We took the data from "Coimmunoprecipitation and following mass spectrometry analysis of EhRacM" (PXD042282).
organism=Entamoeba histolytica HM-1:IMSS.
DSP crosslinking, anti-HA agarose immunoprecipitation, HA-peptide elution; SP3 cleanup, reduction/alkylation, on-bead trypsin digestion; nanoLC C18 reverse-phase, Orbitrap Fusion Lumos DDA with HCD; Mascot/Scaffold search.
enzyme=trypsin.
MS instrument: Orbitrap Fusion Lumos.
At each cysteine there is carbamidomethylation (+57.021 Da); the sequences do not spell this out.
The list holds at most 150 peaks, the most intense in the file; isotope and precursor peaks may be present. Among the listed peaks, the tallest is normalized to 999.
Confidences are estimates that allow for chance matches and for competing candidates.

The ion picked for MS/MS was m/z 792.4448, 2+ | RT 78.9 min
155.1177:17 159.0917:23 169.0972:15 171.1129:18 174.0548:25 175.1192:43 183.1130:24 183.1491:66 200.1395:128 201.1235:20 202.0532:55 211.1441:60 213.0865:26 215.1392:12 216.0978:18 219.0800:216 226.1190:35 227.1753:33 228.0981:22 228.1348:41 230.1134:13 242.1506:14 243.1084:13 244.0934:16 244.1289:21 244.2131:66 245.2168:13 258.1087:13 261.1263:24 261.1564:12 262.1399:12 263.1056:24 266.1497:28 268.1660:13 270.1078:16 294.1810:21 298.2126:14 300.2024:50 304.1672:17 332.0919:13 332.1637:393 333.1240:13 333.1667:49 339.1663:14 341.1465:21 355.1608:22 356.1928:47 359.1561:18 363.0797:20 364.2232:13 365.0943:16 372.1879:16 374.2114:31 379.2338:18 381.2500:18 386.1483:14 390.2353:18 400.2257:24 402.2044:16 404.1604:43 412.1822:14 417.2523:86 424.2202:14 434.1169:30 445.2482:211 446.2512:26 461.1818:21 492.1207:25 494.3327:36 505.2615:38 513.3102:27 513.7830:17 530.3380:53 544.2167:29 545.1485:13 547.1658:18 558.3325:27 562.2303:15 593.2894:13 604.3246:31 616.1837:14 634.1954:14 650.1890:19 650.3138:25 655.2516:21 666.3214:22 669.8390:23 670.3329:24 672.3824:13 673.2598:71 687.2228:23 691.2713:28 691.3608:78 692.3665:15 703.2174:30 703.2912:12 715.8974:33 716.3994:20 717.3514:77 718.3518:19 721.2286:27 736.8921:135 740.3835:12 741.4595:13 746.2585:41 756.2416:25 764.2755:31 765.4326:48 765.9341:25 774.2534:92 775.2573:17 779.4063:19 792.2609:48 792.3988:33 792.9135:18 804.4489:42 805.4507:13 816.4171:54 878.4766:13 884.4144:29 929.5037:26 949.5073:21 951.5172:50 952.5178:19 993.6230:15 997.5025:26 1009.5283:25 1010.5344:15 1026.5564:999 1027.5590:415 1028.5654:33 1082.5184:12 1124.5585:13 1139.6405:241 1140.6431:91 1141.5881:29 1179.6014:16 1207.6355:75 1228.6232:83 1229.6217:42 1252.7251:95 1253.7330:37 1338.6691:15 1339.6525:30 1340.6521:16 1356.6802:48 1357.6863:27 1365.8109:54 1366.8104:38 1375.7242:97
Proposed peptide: AM[+15.9949]LLLPLVGNEIER
How sure: 99%
Modifications: oxidation on M2; Matched intensity: 51%; Bonds covered: 8 of 13; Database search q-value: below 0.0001; Observed mass: 1582.875 Da; Order not fixed by the main ion series: A1-M2, G9-E13
Fragment annotation: 175.1192 = y1+, 717.3514 = y6+, 816.4171 = y7+, 929.5037 = y8+, 1026.5564 = y9+, 513.7830 = y9++, 1139.6405 = y10+, 1252.7251 = y11+, 1365.8109 = y12+, 219.0800 = b2+, 332.1637 = b3+, 445.2482 = b4+, 558.3325 = b5+, 1009.5283 = y9-NH3+, 268.1660 = b3-CH4SO+, 381.2500 = b4-CH4SO+, 494.3327 = b5-CH4SO+, 417.2523 = a4+, 530.3380 = a5+, 216.0978 = internal NE-CO, 227.1753 = internal LL, 244.0934 = internal NE, 261.1263 = internal M[+15.9949]L, 374.2114 = internal M[+15.9949]LL, 333.1667 = b3+ isotope, 446.2512 = b4+ isotope, 718.3518 = y6+ isotope, 1010.5344 = y9-NH3+ isotope, 1027.5590 = y9+ isotope, 1028.5654 = y9+ 2nd isotope, 1140.6431 = y10+ isotope, 1253.7330 = y11+ isotope, 1366.8104 = y12+ isotope
Probably co-isolated: LPPAPIISFGPSDFK, 2+, precursor 793.44. Ions: 211.1441 = b2+, 294.1810 = y2+, 379.2338 = b4+, 593.2894 = y5+, 650.3138 = y6+, 884.4144 = y8+, 997.5025 = y9+, 1207.6355 = y11+, 1375.7242 = y13+